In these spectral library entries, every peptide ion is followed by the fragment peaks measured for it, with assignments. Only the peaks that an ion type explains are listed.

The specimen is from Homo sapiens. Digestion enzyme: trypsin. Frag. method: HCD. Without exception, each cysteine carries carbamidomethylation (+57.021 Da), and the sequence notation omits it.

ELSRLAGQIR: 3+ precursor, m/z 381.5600
129.065   7 "internal AG"
158.091   4 "y1-17"
175.118   31 "y1"
183.112   13 "internal LS-18"
186.086   11 "internal GQ"
201.122   11 "internal LS"
215.138   4 "a2"
271.174   9 "y2-17"
288.201   18 "y2"
399.230   3 "y3-17"
407.254   8 "y7^2+"
416.260   8 "y3"
450.770   28 "y8^2+"
456.255   9 "y4-17"
468.254   100 "b4-18"
473.281   66 "y4"
544.319   20 "y5"
581.340   26 "b5-18"
657.399   3 "y6"
Conf.: 0.90